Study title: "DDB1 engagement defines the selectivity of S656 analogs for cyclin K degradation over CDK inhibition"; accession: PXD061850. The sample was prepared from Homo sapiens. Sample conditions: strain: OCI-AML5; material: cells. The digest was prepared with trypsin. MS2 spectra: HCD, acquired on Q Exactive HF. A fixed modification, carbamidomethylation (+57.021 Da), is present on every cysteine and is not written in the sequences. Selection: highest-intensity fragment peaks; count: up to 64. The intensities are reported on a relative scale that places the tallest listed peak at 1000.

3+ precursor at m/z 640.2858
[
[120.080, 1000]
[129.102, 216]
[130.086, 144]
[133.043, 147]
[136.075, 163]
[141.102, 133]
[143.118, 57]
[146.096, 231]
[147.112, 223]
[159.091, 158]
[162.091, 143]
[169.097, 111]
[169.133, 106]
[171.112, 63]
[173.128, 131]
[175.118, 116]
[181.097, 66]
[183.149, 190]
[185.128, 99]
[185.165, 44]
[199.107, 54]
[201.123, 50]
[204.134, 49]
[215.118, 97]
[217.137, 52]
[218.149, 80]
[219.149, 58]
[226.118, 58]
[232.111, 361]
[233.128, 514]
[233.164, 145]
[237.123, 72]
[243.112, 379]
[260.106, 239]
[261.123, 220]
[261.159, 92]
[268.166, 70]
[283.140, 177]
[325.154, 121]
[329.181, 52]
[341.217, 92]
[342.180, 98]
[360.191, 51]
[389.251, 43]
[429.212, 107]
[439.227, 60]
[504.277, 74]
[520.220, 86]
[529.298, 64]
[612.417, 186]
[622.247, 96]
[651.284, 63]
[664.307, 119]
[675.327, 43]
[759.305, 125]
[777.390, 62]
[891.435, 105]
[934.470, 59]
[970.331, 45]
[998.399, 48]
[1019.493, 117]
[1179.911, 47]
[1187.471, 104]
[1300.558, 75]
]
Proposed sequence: (+26.02)-FSVCVLGDQQHCDEAK
P(correct): 90%
Modifications: an acetaldehyde adduct on the N-terminus; Theoretical neutral mass: 1917.8349 Da; Matched intensity: 55%; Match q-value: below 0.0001; From protein: Large ribosomal subunit protein uL1 (RPL10A, P62906); Observed mass: 1917.836 Da; Order not shown by the fragments: F1-S2, G7-Q10, C12-E14
Peaks accounted for: {"y1": 147.112, "y2": 218.149, "y5": 622.247, "y6": 759.305, "y10": 1187.471, "y11": 1300.558, "b2": 261.123, "b3": 360.191, "b4": 520.220, "y1-H2O": 129.102, "y1-NH3": 130.086, "y2-NH3": 201.123, "y3-H2O": 329.181, "y8-NH3": 998.399, "b2-H2O": 243.112, "b3-H2O": 342.180, "a1": 146.096, "a2": 233.128, "int(LG-CO)": 143.118, "int(LG)": 171.112, "int(VC-CO)": 232.111, "int(VC)": 260.106, "imm(F)": 120.080, "imm(C(cam))": 133.043}